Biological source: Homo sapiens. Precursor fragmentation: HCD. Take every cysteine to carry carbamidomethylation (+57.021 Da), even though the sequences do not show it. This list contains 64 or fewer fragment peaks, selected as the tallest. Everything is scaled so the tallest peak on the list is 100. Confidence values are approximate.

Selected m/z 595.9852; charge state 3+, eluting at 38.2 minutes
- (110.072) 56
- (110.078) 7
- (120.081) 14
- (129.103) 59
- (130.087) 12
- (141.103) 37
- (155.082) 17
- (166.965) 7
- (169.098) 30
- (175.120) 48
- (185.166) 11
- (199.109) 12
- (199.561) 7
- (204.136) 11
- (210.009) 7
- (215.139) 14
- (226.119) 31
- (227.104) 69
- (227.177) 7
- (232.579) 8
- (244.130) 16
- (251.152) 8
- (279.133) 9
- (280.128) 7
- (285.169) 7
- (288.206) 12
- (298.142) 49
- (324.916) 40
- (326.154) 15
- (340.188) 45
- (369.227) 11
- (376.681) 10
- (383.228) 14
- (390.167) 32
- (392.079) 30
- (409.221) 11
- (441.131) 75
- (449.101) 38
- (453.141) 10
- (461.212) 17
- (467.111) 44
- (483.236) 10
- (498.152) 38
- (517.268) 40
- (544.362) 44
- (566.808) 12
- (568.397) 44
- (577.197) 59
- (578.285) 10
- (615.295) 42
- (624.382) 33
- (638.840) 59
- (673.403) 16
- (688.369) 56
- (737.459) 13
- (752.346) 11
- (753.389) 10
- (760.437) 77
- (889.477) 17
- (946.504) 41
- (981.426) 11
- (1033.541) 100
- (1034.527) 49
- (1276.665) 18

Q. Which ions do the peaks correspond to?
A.
* 175.120 = y1
* 288.206 = y2
* 544.362 = y4
* 673.403 = y5
* 760.437 = y6
* 889.477 = y7
* 946.504 = y8
* 1033.541 = y9
* 517.268 = y9++
* 566.808 = y10++
* 1276.665 = y12
* 638.840 = y12++
* 688.369 = y13++
* 169.098 = b2
* 298.142 = b3
* 280.128 = b3-H2O
* 141.103 = a2
* 226.119 = VSG-H2O internal
* 244.130 = VSG internal
* 340.188 = PEI internal

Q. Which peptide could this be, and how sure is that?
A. APEIVSGVSGESEQKLR
ID confidence: confident, 99%

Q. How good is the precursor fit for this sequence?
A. The m/z should be 595.9829 in theory, so the error is +3.9 ppm.

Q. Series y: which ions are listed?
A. y1, y2, y4, y5, y6, y7, y8, y9, y10, y12 and y13.